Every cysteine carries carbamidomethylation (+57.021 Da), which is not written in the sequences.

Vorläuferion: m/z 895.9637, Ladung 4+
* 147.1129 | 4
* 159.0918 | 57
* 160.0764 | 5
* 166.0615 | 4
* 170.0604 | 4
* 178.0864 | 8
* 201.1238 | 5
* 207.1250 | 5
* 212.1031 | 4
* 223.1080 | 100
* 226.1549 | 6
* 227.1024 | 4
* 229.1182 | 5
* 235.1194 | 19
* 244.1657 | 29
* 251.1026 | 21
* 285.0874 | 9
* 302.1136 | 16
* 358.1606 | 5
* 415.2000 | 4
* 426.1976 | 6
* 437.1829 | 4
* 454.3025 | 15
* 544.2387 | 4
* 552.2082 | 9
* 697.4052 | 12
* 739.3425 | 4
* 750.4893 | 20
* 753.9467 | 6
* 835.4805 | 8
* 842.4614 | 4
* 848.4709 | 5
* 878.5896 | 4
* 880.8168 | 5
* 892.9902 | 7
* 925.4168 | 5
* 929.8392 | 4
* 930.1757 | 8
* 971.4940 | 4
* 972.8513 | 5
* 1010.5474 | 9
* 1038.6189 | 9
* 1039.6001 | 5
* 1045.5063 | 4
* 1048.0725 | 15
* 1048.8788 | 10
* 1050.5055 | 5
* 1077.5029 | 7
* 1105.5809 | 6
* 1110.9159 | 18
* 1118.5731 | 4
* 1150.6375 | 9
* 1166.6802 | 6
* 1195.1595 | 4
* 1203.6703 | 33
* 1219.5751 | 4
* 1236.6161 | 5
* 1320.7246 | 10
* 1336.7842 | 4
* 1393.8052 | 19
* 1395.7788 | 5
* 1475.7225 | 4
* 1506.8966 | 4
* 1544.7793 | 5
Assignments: y1 at 147.1129 | y2 at 244.1657 | y4 at 454.3025 | y7 at 750.4893 | y8 at 878.5896 | y9 at 1038.6189 | y10 at 1166.6802 | y12 at 1336.7842 | y13 at 1393.8052 | y13^2 at 697.4052 | y14 at 1506.8966 | y14^2 at 753.9467 | y15^2 at 835.4805 | y16^2 at 892.9902 | y19^2 at 1048.0725 | y22^2 at 1203.6703 | y23^3 at 848.4709 | y24^2 at 1320.7246 | y24^3 at 880.8168 | y25^3 at 929.8392 | y26^3 at 972.8513 | y27^3 at 1010.5474 | y28^3 at 1048.8788 | y29^3 at 1110.9159 | b2 at 251.1026 | b3 at 437.1829 | b4 at 552.2082 | y2-H2O at 226.1549 | y22-NH3^2 at 1195.1595 | a2 at 223.1080 | internal-DL-CO at 201.1238 | internal-PH-CO at 207.1250 | internal-PN at 212.1031 | internal-DL at 229.1182 | internal-PH at 235.1194 | internal-WD at 302.1136 | internal-DLE at 358.1606 | internal-WDL at 415.2000 | internal-PNVD at 426.1976 | internal-WDLE at 544.2387 | imm(W) at 159.0918 | y25^3 M+1 at 930.1757
Assignment: SYWDLEFPHPTLPNVDYIGGLQCKPAKPLPK (very strong)
Mods: only the fixed ones
Precursor mass error: +0.9 ppm
Intensity explained: 83%
Cleavages seen: 21 of 30
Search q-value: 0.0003
Residues the ladder does not order: S1-Y2, P10-L12, P13-V15, G20-L21, P25-K27, P28-L29

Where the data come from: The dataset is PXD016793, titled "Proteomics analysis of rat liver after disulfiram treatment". The sample material stems from Rattus norvegicus. Proteolysis was carried out with trypsin. Mass spectrometer: Q Exactive. Fragmentation method: HCD.